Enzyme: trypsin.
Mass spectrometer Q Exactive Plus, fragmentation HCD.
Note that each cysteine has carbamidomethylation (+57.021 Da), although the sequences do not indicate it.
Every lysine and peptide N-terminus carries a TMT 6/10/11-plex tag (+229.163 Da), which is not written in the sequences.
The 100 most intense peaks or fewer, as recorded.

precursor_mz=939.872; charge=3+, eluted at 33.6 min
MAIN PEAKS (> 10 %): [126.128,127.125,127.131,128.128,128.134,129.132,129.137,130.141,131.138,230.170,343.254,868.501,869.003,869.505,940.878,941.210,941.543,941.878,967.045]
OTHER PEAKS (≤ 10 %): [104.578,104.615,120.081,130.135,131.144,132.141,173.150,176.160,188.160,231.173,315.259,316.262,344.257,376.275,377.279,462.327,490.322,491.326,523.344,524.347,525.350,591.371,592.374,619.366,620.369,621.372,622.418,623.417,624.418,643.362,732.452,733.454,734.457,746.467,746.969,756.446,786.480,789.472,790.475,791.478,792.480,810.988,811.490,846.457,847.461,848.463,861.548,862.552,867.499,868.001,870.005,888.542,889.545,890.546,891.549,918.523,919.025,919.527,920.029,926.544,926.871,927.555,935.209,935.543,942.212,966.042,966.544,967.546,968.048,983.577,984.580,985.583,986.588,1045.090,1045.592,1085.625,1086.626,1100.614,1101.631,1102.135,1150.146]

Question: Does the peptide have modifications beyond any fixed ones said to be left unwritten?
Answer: None.

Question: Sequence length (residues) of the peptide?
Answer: 18 residues.

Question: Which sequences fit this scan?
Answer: LFELGVPFKEDTPTYVFK, confident

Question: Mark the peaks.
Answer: 230.170 whole tag | 130.141 tag reporter | 131.138 tag reporter | 129.137 tag reporter | 128.134 tag reporter | 127.131 tag reporter | 128.128 tag reporter | 129.132 tag reporter | 126.128 tag reporter | 343.254 b_1 | 127.125 tag reporter | 967.045 b_13++ isotope | 523.344 y_2 | 376.275 y_1 | 967.546 b_13++ 2nd isotope | 619.366 b_3 | 966.544 b_13++ | 315.259 a_1 | 231.173 whole tag isotope | 789.472 b_5 | 344.257 b_1 isotope | 490.322 b_2 | 888.542 b_6 | 377.279 y_1 isotope | 732.452 b_4 | 968.048 b_13++ 3rd isotope | 130.135 tag reporter | 622.418 y_3 | 316.262 a_1 isotope | 132.141 tag reporter isotope | 131.144 tag reporter | 983.577 y_6 | 591.371 a_3 | 120.081 F immonium | 846.457 internal-PFKED | 867.499 b_11++ | 462.327 a_2

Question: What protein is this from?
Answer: Peroxidase (CTHT_0054130, G0SBM7, Chaetomium thermophilum), residues 334 to 351.

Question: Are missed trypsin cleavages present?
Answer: Missed cleavage count: 1; located after K9.